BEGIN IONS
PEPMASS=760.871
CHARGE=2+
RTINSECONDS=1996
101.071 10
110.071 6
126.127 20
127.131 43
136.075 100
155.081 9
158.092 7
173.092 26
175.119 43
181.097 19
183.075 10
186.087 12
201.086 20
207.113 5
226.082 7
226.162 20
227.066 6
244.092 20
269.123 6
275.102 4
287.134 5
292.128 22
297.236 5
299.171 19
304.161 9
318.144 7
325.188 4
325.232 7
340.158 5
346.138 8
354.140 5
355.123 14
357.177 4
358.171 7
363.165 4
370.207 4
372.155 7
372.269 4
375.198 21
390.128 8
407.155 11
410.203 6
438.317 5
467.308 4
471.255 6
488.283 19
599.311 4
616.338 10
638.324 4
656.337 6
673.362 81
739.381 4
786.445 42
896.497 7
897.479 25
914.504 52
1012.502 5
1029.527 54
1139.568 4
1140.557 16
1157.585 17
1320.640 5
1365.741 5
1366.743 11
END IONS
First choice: EAYQDQLGQLAER 99%
Modifications: none | Matched intensity: 74% | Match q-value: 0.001 | Protein match: Phosphate-specific transport system accessory protein PhoU (phoU, A0AA45R1W9) | Position in protein: 3-15 | Order not fixed by the main ion series: E1-A2
Peak labels:
mz,ion
101.071,immonium Q
136.075,immonium Y
158.092,y1-NH3
173.092,a2
175.119,y1
183.075,b2-H2O
186.087,int. GQ
201.086,b2
244.092,int. QD
287.134,y2-NH3
292.128,int. YQ
299.171,int. QLG
304.161,y2
346.138,b3-H2O
357.177,int. DQL
358.171,y3-NH3
363.165,int. AYQ
370.207,int. GQLA
375.198,y3
407.155,int. YQD
471.255,y4-NH3
488.283,y4
599.311,y5-NH3
616.338,y5
656.337,y6-NH3
673.362,y6
786.445,y7
896.497,y8-H2O
897.479,y8-NH3
914.504,y8
1012.502,y9-NH3
1029.527,y9
1139.568,y10-H2O
1140.557,y10-NH3
1157.585,y10
1320.640,y11

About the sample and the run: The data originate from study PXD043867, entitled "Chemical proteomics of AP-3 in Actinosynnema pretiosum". Sample origin: Actinosynnema pretiosum. Conditions of this sample: strain: ATCC 31280; material: mycelium cell lysate; genotype: wild type; extract: photoaffinity probe pull-down, streptavidin enrichment; tmt mix: dead-YNE control probe (126) and QG-YNE AP-3 probe (127). The sample was digested using trypsin. Acquisition: HCD on Orbitrap Fusion Lumos.